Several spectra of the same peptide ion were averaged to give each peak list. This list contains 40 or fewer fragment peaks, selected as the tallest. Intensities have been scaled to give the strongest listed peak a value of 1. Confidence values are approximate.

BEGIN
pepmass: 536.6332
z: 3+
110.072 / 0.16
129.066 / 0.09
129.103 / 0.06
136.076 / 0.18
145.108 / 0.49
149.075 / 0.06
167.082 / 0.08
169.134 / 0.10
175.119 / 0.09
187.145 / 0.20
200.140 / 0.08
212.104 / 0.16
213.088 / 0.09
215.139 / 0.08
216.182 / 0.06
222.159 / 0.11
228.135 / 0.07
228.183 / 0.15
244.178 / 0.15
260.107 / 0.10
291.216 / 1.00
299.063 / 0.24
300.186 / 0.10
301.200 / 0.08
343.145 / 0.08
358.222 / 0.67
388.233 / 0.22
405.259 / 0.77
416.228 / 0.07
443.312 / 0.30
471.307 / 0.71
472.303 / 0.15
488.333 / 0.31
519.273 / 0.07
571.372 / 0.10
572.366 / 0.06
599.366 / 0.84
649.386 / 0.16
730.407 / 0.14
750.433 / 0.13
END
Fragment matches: 145.108 = whole tag | 187.145 = internal-TI-CO | 200.140 = internal-NI-CO | 215.139 = internal-TI | 216.182 = a1 | 228.135 = internal-NI | 244.178 = b1 | 260.107 = internal-QM | 291.216 = y1 | 358.222 = b2 | 388.233 = y2-NH3 | 405.259 = y2 | 443.312 = a3 | 471.307 = b3 | 472.303 = b3 isotope | 519.273 = y3-NH3 | 571.372 = a4 | 572.366 = a4 isotope | 599.366 = b4 | 649.386 = y4 | 730.407 = b5 | 750.433 = y5
Peptide call: (itraq4)-VNIQMQTIMNK(itraq4)
Estimated confidence: 99%
Other candidates: -
Modifications: an iTRAQ 4-plex tag on the N-terminus and an iTRAQ 4-plex tag on K11
Elemental formula: C63[13C]6H122N18[15N]2O19S2
Calculated monoisotopic mass: 1606.8779 Da
Cleavages seen: 9 of 10
Order taken from the database: I8-M9

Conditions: The analysed material came from Plasmodium falciparum. Fragment ions were generated by HCD.